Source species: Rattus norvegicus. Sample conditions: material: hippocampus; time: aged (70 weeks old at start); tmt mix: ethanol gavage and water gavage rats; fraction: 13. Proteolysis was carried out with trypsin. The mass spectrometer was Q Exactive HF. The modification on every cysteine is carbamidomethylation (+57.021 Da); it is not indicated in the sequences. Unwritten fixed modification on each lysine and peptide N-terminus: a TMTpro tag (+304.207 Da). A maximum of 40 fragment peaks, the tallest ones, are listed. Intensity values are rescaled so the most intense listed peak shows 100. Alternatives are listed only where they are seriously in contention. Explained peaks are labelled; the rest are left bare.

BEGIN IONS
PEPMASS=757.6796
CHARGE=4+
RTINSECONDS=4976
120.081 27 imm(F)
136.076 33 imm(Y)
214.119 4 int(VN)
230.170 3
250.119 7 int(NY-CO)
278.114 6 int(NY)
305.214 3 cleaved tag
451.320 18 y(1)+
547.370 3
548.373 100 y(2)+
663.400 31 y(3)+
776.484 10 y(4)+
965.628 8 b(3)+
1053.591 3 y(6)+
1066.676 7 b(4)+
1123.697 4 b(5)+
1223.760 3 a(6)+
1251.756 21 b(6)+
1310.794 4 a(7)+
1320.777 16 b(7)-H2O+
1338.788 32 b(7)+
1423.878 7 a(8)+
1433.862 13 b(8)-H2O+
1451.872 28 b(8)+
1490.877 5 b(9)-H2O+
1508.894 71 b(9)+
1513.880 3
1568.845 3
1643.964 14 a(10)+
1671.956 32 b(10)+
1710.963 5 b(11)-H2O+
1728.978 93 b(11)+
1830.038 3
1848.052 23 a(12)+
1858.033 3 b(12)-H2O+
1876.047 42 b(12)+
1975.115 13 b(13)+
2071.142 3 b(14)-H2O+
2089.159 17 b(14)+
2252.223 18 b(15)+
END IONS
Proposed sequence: DKITGQSLGYGFVNYIDPK 0.99
Mods: only the fixed ones
Formula: C121[13C]21H222N26[15N]6O39
Monoisotopic mass: 3026.6899 Da
Precursor mass error: -0.2 ppm
Share of listed intensity explained: 98%
Order taken from the database: D1-I3